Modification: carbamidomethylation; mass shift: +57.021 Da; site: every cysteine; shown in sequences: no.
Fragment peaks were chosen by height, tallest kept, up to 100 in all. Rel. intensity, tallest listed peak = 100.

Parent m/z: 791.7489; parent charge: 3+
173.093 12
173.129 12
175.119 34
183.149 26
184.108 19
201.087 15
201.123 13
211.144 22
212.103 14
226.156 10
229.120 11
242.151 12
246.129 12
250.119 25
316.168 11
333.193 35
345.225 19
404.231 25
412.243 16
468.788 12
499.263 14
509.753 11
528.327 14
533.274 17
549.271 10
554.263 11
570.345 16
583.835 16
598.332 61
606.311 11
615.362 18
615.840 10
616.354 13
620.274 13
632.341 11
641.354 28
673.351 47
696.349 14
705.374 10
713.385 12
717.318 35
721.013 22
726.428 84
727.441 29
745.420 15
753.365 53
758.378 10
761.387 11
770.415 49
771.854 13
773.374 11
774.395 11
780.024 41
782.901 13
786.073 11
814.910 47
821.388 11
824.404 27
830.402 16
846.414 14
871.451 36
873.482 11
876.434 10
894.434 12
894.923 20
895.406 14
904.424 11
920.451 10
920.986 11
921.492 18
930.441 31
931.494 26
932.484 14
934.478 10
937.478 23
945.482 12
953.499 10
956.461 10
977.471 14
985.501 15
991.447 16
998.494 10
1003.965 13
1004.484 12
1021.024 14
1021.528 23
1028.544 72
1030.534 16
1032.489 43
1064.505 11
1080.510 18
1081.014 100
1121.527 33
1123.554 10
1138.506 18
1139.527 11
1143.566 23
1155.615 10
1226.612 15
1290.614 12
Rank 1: RDGGLVKPLFM(ox)DPADLVEAWK (high, 99%)
Modified residues: oxidation on M11
Monoisotopic mass: 2372.2199 Da
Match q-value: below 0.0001
Protein's organism: Ectocarpus siliculosus
Precursor neutral mass: 2372.225 Da
Order not shown by the fragments: R1-L5, A14-D15, W20-K21
Peaks accounted for:
333.193	y2
404.231	y3
533.274	y4
632.341	y5
745.420	y6
931.494	y8
1028.544	y9
1143.566	y10
1290.614	y11
824.404	y14²⁺
499.263	b5
598.332	b6
726.428	b7
412.243	b8²⁺
468.788	b9²⁺
615.840	b11²⁺
673.351	b12²⁺
814.910	b15²⁺
871.451	b16²⁺
920.986	b17²⁺
985.501	b18²⁺
1021.024	b19²⁺
316.168	y2-NH3
1226.612	y11-CH4SO
770.415	precursor-CH4SO³⁺
786.073	precursor-NH3³⁺
620.274	int. PLFM(ox)D
921.492	b17²⁺ iso1
1021.528	b19²⁺ iso1

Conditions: The sample was taken from Ectocarpus siliculosus. Experimental condition: strain: Ec32; material: histones from isolated nuclei; extract: acid-extracted histones, SDS-PAGE gel band, protease digest. The enzyme used for digestion was trypsin. Mass spectrometer Q Exactive HF-X, fragmentation HCD.